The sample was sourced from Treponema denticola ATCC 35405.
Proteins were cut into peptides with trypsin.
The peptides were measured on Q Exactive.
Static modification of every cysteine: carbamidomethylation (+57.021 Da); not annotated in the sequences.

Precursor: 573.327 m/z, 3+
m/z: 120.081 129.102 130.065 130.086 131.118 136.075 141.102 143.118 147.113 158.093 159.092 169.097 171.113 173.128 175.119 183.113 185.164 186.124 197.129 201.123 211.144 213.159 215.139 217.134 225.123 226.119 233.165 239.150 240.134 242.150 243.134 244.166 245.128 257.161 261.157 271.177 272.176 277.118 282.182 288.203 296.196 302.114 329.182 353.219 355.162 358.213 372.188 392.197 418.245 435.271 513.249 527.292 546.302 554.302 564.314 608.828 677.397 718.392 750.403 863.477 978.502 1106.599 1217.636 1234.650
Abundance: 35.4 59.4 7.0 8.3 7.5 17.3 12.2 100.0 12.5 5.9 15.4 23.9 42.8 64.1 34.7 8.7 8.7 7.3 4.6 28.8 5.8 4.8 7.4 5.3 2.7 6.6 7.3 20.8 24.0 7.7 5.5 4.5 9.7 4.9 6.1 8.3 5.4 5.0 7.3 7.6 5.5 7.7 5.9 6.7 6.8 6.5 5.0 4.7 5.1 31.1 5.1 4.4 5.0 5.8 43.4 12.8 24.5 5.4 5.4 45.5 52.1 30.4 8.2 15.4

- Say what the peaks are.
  {"y1+": 175.119, "y2+": 288.203, "y3+": 435.271, "y4+": 564.314, "y5+": 677.397, "y6+": 863.477, "y7+": 978.502, "y8+": 1106.599, "y9+": 1234.650, "b2+": 171.113, "y1-NH3+": 158.093, "y2-NH3+": 271.177, "y3-NH3+": 418.245, "y4-H2O+": 546.302, "y9-NH3+": 1217.636, "y9-H2O++": 608.828, "b4-H2O+": 353.219, "a2+": 143.118, "IS-CO internal": 173.128, "IS-H2O internal": 183.113, "VI-CO internal": 185.164, "IS internal": 201.123, "VI internal": 213.159, "IE-CO internal": 215.139, "IE-H2O internal": 225.123, "FI-CO internal": 233.165, "IQ internal": 242.150, "IE internal": 243.134, "QK internal": 257.161, "FI internal": 261.157, "EF internal": 277.118, "DW internal": 302.114, "SIQ internal": 329.182, "QKD internal": 372.188, "F immonium": 120.081, "W immonium": 159.092}

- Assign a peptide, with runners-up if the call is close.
  AVISIQKDWIEFIR
Confidence in the match: 99%
Could also be: nothing close

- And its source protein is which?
  Carboxylesterase family protein (TDE_0521, Q73QC2), residues 430 to 443.

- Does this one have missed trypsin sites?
  1 missed, following K7.

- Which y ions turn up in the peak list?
  y1, y2, y3, y4, y5, y6, y7, y8 and y9.

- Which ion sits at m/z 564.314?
  m/z: 564.314 | Ion: y4+ | Description: the last 4 residues (EFIR), charge 1+